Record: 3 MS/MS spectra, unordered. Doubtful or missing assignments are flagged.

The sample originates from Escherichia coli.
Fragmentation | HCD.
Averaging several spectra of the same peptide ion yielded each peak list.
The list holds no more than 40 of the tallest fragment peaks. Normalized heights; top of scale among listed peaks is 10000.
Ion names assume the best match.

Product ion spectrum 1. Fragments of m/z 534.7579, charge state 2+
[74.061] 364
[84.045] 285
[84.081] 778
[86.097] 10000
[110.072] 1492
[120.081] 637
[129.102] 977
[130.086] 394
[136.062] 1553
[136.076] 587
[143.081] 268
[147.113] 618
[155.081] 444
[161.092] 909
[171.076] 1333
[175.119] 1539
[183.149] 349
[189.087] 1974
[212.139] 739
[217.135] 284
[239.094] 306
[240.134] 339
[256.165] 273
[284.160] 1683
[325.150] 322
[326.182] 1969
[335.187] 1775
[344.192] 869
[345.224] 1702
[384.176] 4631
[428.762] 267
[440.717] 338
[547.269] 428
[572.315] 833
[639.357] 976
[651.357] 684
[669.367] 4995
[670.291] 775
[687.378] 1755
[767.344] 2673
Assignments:
* 175.119 = y1 +R
* 345.224 = y3 +GL
* 670.291 = y6 +GS[+79.9663]T
* 767.344 = y7 +P
* 384.176 = y7 2+
* 440.717 = y8 2+ +L
* 189.087 = b2 +TS
* 572.315 = y6-H3PO4
* 669.367 = y7-H3PO4
* 335.187 = y7-H3PO4 2+
* 171.076 = b2-H2O
* 284.160 = b3-H2O
* 74.061 = a1
* 161.092 = a2
* 155.081 = int. PG
* 86.097 = immonium L/I
Best candidate: TSLPGS[+79.9663]TGLR
Probability: 70%
Not ruled out: TSLPGST[+79.9663]GLR (30%)
Same sequence; the site is what is uncertain.
Organism: Escherichia coli

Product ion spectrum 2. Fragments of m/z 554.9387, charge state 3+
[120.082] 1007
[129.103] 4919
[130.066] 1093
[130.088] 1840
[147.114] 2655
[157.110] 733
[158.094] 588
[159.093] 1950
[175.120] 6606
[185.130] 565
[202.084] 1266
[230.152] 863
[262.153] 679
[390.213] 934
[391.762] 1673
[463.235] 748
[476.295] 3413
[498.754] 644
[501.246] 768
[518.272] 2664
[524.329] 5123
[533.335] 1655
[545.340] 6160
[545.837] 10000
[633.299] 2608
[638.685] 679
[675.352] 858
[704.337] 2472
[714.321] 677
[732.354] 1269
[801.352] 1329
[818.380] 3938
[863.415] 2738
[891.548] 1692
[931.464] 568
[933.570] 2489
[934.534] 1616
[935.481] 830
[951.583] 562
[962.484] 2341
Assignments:
* 175.120 = y1 +R
* 262.153 = y2 +S
* 390.213 = y3 +Q
* 518.272 = y4 +Q
* 633.299 = y5 +D
* 704.337 = y6 +A
* 818.380 = y7 +N
* 931.464 = y8 +L
* 230.152 = b2 +TK
* 732.354 = b6
* 157.110 = y1-H2O
* 158.094 = y1-NH3
* 501.246 = y4-NH3
* 801.352 = y7-NH3
* 159.093 = immonium W
Best candidate: TKQGMWLNADQQSR
Probability: 99%
Not ruled out: n/a
Organism: Escherichia coli

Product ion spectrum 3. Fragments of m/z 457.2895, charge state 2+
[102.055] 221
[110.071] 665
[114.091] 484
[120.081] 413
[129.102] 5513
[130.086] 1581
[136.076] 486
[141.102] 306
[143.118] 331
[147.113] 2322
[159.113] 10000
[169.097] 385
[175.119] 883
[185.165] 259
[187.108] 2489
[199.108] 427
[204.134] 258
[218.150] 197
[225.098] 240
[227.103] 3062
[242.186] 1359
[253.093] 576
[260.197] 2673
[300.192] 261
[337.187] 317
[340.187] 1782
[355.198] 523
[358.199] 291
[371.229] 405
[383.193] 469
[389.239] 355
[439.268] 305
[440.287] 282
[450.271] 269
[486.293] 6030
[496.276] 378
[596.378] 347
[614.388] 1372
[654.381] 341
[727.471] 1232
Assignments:
* 147.113 = y1 +K
* 260.197 = y2 +I
* 389.239 = y3 +E
* 486.293 = y4 +P
* 614.388 = y5 +K
* 727.471 = y6 +L
* 187.108 = b2 +SV
* 300.192 = b3 +L
* 654.381 = b6 +KPE
* 129.102 = y1-H2O
* 130.086 = y1-NH3
* 242.186 = y2-H2O
* 371.229 = y3-H2O
* 596.378 = y5-H2O
* 169.097 = b2-H2O
* 159.113 = a2
* 199.108 = int. PE-CO
* 227.103 = int. PE
* 337.187 = int. KPE-H2O
* 340.187 = int. PEI
* 355.198 = int. KPE
* 102.055 = immonium E
Best candidate: SVLKPEIK
Probability: 99%
Not ruled out: n/a
Organism: Escherichia coli